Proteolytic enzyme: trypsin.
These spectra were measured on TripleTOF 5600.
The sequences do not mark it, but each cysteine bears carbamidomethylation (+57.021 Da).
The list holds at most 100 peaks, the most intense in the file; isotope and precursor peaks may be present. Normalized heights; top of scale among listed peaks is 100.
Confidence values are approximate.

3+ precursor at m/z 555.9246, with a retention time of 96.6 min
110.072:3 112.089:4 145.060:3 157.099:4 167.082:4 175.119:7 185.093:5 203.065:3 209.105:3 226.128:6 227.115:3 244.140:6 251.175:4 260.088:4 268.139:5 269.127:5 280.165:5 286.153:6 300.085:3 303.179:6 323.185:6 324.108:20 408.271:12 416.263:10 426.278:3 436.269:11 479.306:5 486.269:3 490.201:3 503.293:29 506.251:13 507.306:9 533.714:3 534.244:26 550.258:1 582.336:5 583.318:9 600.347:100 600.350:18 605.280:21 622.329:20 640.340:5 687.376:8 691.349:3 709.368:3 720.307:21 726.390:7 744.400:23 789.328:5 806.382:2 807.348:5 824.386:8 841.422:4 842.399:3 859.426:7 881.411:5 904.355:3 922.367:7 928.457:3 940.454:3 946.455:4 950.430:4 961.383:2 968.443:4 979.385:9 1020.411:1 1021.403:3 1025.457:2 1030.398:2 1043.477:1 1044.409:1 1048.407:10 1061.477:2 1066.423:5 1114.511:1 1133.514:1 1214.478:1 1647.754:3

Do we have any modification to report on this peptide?
Yes. On the peptide: phosphorylation on S2.

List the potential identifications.
#1 RS[+79.9663]PLADSDGSPSLQR: 0.99

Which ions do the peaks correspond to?
175.119 [y1]; 303.179 [y2]; 416.263 [y3]; 503.293 [y4]; 600.347 [y5]; 687.376 [y6]; 744.400 [y7]; 859.426 [y8]; 946.455 [y9]; 1061.477 [y10]; 324.108 [b2]; 534.244 [b4]; 605.280 [b5]; 720.307 [b6]; 807.348 [b7]; 922.367 [b8]; 979.385 [b9]; 490.201 [b9^2+]; 1066.423 [b10]; 533.714 [b10^2+]; 286.153 [y2-NH3]; 486.269 [y4-NH3]; 582.336 [y5-H2O]; 583.318 [y5-NH3]; 726.390 [y7-H2O]; 841.422 [y8-H2O]; 842.399 [y8-NH3]; 928.457 [y9-H2O]; 1043.477 [y10-H2O]; 1114.511 [y11-H2O]; 226.128 [b2-H3PO4]; 323.185 [b3-H3PO4]; 436.269 [b4-H3PO4]; 507.306 [b5-H3PO4]; 622.329 [b6-H3PO4]; 709.368 [b7-H3PO4]; 789.328 [b7-H2O]; 824.386 [b8-H3PO4]; 904.355 [b8-H2O]; 881.411 [b9-H3PO4]; 961.383 [b9-H2O]; 968.443 [b10-H3PO4]; 1048.407 [b10-H2O]; 506.251 [a4]; 145.060 [int(GS)]; 157.099 [int(SP-CO)]; 167.082 [int(SP-H2O)]; 185.093 [int(SP)]; 203.065 [int(DS)]; 260.088 [int(SDG)]

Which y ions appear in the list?
y1, y2, y3, y4, y5, y6, y7, y8, y9 and y10.

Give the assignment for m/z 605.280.
The ion at m/z 605.280 is b5, corresponding to the first 5 residues (RSPLA), charge 1+.